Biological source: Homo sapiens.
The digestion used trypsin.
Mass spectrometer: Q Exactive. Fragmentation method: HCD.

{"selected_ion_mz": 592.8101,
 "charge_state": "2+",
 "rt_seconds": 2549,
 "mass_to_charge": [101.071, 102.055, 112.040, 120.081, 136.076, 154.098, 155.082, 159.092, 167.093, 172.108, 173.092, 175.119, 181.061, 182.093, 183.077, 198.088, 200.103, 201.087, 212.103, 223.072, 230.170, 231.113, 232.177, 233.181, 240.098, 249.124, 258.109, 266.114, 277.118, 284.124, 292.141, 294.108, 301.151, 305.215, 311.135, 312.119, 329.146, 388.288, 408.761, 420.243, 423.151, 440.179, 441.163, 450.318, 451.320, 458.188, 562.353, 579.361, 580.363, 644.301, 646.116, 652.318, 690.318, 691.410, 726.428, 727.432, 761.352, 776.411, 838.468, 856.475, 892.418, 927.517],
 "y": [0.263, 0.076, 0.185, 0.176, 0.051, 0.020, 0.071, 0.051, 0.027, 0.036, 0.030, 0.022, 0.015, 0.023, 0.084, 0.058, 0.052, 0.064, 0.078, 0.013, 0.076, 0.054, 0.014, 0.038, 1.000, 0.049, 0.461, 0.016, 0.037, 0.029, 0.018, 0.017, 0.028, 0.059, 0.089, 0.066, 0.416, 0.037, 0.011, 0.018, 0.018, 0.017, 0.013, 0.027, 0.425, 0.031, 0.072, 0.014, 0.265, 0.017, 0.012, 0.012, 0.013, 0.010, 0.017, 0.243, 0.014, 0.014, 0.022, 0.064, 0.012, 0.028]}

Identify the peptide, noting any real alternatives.
[Acetyl]-SQAEFEK[TMTpro]
Confidence: almost certain

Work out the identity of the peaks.
451.320 = y1, 580.363 = y2, 727.432 = y3, 856.475 = y4, 927.517 = y5, 258.109 = b2, 329.146 = b3, 458.188 = b4, 562.353 = y2-H2O, 838.468 = y4-H2O, 240.098 = b2-H2O, 311.135 = b3-H2O, 312.119 = b3-NH3, 440.179 = b4-H2O, 441.163 = b4-NH3, 102.055 = a1, 301.151 = a3, 172.108 = int(QA-CO), 173.092 = int(AE-CO), 183.077 = int(AE-H2O), 200.103 = int(QA), 201.087 = int(AE), 249.124 = int(EF-CO), 277.118 = int(EF), 101.071 = immonium Q, 120.081 = immonium F, 305.215 = cleaved tag

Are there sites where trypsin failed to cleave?
Zero.

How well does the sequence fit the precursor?
+0.9 ppm, based on a calculated m/z of 592.8096.

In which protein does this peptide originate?
Acyl-CoA-binding protein (DBI, P07108), residues 2 to 8.